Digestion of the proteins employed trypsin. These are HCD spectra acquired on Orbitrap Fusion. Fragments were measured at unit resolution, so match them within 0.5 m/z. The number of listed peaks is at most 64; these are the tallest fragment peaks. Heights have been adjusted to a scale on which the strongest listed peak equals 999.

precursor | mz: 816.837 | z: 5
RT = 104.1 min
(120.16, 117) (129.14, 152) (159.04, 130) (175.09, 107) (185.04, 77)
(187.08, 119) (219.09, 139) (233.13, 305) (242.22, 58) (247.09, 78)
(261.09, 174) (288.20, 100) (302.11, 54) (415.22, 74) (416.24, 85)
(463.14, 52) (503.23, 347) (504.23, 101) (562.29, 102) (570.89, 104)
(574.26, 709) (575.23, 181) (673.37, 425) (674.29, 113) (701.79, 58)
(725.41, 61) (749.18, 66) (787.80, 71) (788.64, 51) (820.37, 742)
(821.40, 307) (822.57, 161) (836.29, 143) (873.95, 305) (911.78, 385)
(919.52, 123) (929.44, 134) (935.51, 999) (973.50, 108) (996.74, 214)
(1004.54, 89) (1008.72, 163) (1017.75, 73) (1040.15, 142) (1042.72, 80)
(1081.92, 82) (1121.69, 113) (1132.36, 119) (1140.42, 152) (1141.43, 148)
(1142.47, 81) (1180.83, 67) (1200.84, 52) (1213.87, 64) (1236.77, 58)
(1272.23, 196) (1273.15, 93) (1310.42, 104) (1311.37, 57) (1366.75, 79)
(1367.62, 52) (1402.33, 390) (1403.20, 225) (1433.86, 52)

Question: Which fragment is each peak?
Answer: y1 175.09 | a2 233.13 | b2 261.09 | y2 288.20 | y3 416.24 | b4 463.14 | y4 503.23 | y4 isotope 504.23 | b5 562.29 | y5 574.26 | y5 isotope 575.23 | y6 673.37 | y6 isotope 674.29 | b6 725.41 | y7 820.37 | y7 isotope 821.40 | b22+++ 836.29 | b23+++ 873.95 | b24+++ 911.78 | y8 919.52 | b25+++ 935.51 | b27+++ 996.74 | b20++ 1132.36 | b23++ 1310.42 | b24++ 1366.75 | b25++ 1402.33

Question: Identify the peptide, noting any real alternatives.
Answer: FLSDVYPDGFKGHTLTLSERNQLLAIASSVFVASQLR
Certainty: 99%

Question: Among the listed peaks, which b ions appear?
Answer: b2, b4, b5, b6, b20, b22, b23, b24, b25 and b27.